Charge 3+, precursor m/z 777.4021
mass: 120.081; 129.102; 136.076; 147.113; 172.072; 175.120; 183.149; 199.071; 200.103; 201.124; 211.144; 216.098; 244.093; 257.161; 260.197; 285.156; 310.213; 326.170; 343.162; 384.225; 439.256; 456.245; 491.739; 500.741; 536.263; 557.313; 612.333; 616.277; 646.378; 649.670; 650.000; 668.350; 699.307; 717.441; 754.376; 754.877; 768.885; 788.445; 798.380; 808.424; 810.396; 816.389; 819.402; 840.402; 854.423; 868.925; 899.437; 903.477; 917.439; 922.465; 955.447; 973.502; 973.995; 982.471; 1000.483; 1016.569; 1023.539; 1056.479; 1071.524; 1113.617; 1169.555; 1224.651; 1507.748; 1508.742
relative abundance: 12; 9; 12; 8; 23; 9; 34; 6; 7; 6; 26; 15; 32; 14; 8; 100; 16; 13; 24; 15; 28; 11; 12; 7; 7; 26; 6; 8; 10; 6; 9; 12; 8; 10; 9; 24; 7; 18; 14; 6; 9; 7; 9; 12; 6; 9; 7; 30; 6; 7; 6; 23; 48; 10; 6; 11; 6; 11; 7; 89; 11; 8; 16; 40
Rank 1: (+57.02)-GEVLC(+57.02)TVTTAQPLDAASLADLK - uncertain / GE(+57.02)VLC(+57.02)TVTTAQPLDAASLADLK - outside chance
Fragment assignments for the leading candidate: 129.102 y1-H2O, 147.113 y1, 216.098 a2, 244.093 b2, 260.197 y2, 326.170 PLD internal, 343.162 b3, 456.245 b4, 557.313 y11 2+, 612.333 y12-H2O 2+, 616.277 b5, 646.378 y6, 699.307 b6-H2O, 788.445 y8, 798.380 b7-H2O, 816.389 b7, 899.437 b8-H2O, 903.477 y9, 917.439 b8, 1000.483 b9-H2O, 1016.569 y10, 1071.524 b10-H2O, 1113.617 y11, 1224.651 y12-NH3

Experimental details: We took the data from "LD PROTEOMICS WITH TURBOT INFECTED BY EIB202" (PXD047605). Source species: Scophthalmus maximus. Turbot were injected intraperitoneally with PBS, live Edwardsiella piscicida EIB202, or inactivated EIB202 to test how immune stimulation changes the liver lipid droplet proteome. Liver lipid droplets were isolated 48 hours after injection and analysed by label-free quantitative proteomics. Recorded for this sample: material: liver lipid droplets; time: 48 hours post-injection; treatment: PBS injection (control). The sample was digested using trypsin. Fragmentation: HCD; instrument: Q Exactive HF.